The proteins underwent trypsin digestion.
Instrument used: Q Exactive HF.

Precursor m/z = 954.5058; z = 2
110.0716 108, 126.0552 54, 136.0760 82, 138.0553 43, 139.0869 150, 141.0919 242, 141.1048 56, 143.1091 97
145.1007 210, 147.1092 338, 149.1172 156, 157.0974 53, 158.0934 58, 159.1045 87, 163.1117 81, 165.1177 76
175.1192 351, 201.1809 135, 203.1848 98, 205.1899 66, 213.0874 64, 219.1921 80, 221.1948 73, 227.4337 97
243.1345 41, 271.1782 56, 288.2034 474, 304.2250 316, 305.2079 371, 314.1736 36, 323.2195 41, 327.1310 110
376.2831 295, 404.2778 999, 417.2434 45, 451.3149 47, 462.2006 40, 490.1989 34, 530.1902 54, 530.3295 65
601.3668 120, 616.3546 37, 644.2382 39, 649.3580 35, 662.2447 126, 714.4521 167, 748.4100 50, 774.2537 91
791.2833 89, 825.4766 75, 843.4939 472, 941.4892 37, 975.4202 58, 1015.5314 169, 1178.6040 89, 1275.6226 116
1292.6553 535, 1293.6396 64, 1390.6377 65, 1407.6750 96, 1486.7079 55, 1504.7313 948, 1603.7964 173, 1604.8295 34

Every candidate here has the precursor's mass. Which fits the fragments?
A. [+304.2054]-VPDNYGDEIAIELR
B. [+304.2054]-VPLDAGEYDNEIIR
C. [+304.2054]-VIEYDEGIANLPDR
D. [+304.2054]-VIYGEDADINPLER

Choice A ([+304.2054]-VPDNYGDEIAIELR). Totals of matched b and y ions: 14 for A, 6 for B, 3 for C and 5 for D.

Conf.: 99%
Identified fragments: b1 (404.2778); y13 (1504.7313); y11 (1292.6553); y2 (288.2034); y7 (843.4939); y1 (175.1192); a1 (376.2831); b12-NH3 (1603.7964); y9 (1015.5314); y6 (714.4521); int PDNYGD (662.2447); y5 (601.3668); y11-NH3 (1275.6226); int PDN (327.1310); y12 (1407.6750); y10 (1178.6040); imm Y (136.0760); y7-H2O (825.4766); y12-NH3 (1390.6377); y4 (530.3295); int PD (213.0874); y1-NH3 (158.0934); y2-NH3 (271.1782); y13-H2O (1486.7079); y3 (417.2434); int EI (243.1345); y8-NH3 (941.4892); b3 (616.3546); int EIA (314.1736)